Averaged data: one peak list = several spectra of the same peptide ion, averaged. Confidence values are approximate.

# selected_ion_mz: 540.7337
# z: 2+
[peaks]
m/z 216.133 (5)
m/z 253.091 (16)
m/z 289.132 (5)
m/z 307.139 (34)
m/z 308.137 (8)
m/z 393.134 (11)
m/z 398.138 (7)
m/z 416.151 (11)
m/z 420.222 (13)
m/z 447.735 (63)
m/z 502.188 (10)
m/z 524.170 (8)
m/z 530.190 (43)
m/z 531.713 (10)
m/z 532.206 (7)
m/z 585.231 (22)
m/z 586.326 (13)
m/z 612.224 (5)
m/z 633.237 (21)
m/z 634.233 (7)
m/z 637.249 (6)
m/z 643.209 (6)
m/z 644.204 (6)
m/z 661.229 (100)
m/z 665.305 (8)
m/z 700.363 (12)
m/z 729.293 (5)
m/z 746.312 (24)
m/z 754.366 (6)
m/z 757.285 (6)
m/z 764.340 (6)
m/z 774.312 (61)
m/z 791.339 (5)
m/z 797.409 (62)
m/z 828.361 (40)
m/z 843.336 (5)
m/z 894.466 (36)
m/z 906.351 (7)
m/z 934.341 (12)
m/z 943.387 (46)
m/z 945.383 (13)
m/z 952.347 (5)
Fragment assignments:
- 307.139: y2
- 420.222: y3
- 665.305: y5
- 828.361: y6
- 943.387: y7
- 253.091: b2
- 416.151: b3
- 530.190: b4
- 661.229: b5
- 774.312: b6
- 934.341: b7
- 289.132: y2-H2O
- 398.138: b3-H2O
- 644.204: b5-NH3
- 757.285: b6-NH3
- 633.237: a5
- 746.312: a6
- 906.351: a7
- 393.134: int DYN
- 524.170: int DYNM
- 308.137: y2+i
- 634.233: a5+i
Plausible peptides:
1. HDYNMIC(+57.02)K - 99%
Modifications: carbamidomethylation on C7; Chemical formula: C45H69N13O14S2; Calculated mass: 1079.4528 Da; Share of listed intensity explained: 62%; Order not shown by the fragments: none

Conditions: Organism: Zea mays. The fragments were produced by CID.